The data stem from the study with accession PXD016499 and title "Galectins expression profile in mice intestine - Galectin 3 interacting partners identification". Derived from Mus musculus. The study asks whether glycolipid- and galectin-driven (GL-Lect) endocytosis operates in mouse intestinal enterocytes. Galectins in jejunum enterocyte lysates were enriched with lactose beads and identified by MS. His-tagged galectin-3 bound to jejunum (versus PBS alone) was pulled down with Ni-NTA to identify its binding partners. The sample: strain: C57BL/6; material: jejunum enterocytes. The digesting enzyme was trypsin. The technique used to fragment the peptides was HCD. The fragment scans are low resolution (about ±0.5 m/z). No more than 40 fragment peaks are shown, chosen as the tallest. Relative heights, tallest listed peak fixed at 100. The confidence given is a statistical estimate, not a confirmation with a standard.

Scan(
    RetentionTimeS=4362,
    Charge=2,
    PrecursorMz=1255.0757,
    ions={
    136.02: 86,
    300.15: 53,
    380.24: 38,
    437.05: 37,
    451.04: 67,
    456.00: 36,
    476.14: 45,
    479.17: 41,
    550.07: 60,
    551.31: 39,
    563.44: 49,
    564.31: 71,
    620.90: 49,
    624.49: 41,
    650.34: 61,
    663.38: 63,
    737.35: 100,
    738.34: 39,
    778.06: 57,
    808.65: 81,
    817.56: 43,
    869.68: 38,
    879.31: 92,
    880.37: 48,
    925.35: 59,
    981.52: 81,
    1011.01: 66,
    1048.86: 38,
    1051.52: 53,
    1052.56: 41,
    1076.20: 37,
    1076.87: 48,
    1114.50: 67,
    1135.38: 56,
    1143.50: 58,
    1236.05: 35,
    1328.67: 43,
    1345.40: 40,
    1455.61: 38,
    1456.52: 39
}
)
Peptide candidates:
1. LCYVALDFEQEM[+15.9949]ATAASSSSLEK | 0.90
Measured neutral mass: 2508.137 Da
Ion assignments: imm. Y (136.02), b3 (380.24), y4 (476.14), b4 (479.17), b5 (550.07), y5 (563.44), y6 (650.34), b6 (663.38), y7 (737.35), y7 13C (738.34), y9 (879.31), y9 13C (880.37), b8 (925.35), y11 (1051.52), y11 13C (1052.56), y14 (1455.61), y14 13C (1456.52)